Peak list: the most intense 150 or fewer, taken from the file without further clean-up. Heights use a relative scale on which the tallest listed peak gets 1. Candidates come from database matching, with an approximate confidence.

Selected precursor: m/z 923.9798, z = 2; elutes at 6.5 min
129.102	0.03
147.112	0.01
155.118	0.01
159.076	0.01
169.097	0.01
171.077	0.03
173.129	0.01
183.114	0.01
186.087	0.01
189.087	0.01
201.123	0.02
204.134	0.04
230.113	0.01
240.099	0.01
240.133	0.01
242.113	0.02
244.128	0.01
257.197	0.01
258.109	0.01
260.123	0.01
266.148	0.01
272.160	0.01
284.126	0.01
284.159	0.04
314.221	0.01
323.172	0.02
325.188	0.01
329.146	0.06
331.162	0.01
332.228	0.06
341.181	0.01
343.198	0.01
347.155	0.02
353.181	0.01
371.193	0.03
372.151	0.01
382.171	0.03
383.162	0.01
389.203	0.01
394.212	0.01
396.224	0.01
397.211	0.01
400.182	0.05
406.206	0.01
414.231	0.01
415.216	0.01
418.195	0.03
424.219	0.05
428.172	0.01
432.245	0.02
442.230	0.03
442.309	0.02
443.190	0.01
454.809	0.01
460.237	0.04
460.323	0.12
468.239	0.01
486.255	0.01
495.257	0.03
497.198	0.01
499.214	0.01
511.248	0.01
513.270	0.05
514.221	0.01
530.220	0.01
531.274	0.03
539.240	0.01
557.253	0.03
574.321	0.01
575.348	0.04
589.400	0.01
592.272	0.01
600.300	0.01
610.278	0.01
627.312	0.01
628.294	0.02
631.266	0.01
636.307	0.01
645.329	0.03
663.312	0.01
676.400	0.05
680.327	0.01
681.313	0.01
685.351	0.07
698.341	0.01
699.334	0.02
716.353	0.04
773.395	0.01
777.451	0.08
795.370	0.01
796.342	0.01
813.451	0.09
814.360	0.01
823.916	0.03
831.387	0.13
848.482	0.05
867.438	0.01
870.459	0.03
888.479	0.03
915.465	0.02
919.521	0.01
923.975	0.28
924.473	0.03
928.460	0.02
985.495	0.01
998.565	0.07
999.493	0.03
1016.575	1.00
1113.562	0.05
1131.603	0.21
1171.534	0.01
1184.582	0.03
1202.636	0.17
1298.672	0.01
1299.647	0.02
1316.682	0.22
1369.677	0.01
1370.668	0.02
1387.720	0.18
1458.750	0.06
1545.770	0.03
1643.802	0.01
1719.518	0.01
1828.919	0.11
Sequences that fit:
1. LSTSAANADPAATTDKKGK, confident, 99%
Elemental formula: C76H131N23O30 | Theoretical neutral mass: 1845.9432 Da | Matched intensity: 78% | Bond coverage: 18 of 18 | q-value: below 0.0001 | Protein's organism: Sordaria macrospora | Measured neutral mass: 1845.945 Da
Peak assignments:
- y1 +K, 147.112
- y2 +G, 204.134
- y3 +K, 332.228
- y4 +K, 460.323
- y5 +D, 575.348
- y6 +T, 676.400
- y7 +T, 777.451
- y8 +A, 848.482
- y9 +A, 919.521
- y10 +P, 1016.575
- y11 +D, 1131.603
- y12 +A, 1202.636
- y13 +N, 1316.682
- y14 +A, 1387.720
- y15 +A, 1458.750
- y16 +S, 1545.770
- y16^2, 773.395
- y17^2 +T, 823.916
- y18^2 +S, 867.438
- b2 +LS, 201.123
- b4 +TS, 389.203
- b5 +A, 460.237
- b6 +A, 531.274
- b7 +N, 645.329
- b8 +A, 716.353
- b9 +D, 831.387
- b17, 1643.802
- y1-H2O, 129.102
- y3-H2O, 314.221
- y10-H2O, 998.565
- y13-H2O, 1298.672
- y13-NH3, 1299.647
- y14-NH3, 1370.668
- y14-H2O^2, 685.351
- b2-H2O, 183.114
- b3-H2O, 284.159
- b4-H2O, 371.193
- b5-H2O, 442.230
- b6-H2O, 513.270
- b7-H2O, 627.312
- b7-NH3, 628.294
- b8-H2O, 698.341
- b8-NH3, 699.334
- b9-NH3, 814.360
- a2, 173.129
- a5, 432.245
- precursor-NH3^2, 915.465
- precursor^2, 923.975
- SA internal, 159.076
- PA internal, 169.097
- ST-H2O internal, 171.077
- AN internal, 186.087
- ST internal, 189.087
- SAA internal, 230.113
- PAA internal, 240.133
- TSA-H2O internal, 242.113
- DK internal, 244.128
- KK internal, 257.197
- TSA internal, 260.123
- ADP internal, 284.126
- TSAA internal, 331.162
- PAAT internal, 341.181
- STSA internal, 347.155
- ANAD internal, 372.151
- PAATTD internal, 557.253
- precursor^2+i, 924.473

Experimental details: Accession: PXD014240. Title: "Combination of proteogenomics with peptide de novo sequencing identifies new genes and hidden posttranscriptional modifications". The specimen is from Sordaria macrospora. Digestion protease: trypsin.